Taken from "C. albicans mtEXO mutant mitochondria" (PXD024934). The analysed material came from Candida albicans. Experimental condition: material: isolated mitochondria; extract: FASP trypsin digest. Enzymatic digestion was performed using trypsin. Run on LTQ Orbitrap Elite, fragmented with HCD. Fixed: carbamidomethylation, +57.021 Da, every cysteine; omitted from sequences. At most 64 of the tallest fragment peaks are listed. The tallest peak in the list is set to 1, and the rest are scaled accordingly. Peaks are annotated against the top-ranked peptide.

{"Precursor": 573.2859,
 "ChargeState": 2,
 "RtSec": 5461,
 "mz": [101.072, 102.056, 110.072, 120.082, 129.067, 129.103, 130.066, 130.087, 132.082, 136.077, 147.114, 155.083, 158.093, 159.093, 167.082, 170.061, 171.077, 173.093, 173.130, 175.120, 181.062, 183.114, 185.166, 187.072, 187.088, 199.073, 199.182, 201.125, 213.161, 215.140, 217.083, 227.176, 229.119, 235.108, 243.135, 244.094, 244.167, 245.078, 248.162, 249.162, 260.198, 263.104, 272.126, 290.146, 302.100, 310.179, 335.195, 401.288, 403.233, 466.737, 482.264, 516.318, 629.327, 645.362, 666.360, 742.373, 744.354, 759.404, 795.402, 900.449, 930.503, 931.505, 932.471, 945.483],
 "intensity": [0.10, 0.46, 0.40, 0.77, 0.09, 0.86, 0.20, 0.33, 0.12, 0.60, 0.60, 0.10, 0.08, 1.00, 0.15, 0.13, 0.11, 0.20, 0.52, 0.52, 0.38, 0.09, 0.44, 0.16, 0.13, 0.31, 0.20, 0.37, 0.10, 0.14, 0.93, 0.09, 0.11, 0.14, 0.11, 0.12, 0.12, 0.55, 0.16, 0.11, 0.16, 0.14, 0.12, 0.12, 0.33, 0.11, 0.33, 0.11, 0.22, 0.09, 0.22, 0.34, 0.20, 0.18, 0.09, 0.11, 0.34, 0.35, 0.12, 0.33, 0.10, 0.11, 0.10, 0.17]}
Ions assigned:
m/z 175.120: y_1 +R
m/z 290.146: y_2 +D
m/z 403.233: y_3 +I
m/z 516.318: y_4 +L
m/z 645.362: y_5 +E
m/z 759.404: y_6 +N
m/z 945.483: y_7 +W
m/z 158.093: y_1-NH3
m/z 742.373: y_6-NH3
m/z 102.056: a_1
m/z 173.093: a_2
m/z 159.093: imm. W
Likeliest peptide: EAWNELIDR - 0.99
Elemental formula: C50H76N14O17; Monoisotopic mass: 1144.5513 Da; Share of listed intensity explained: 23%; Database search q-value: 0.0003; From protein: Cation efflux protein transmembrane domain-containing protein (CAALFM_C104980CA, A0A1D8PDG5); Taxon: Candida albicans; Measured neutral mass: 1144.557 Da; Residues the ladder does not order: E1-A2
Likely co-fragmented peptide: DEGVDFFSTK, 2+, precursor 572.77. Ions: y_1 147.114, b_2 245.078, y_2 248.162, b_3 302.100, y_3 335.195, y_4 482.264, y_8 900.449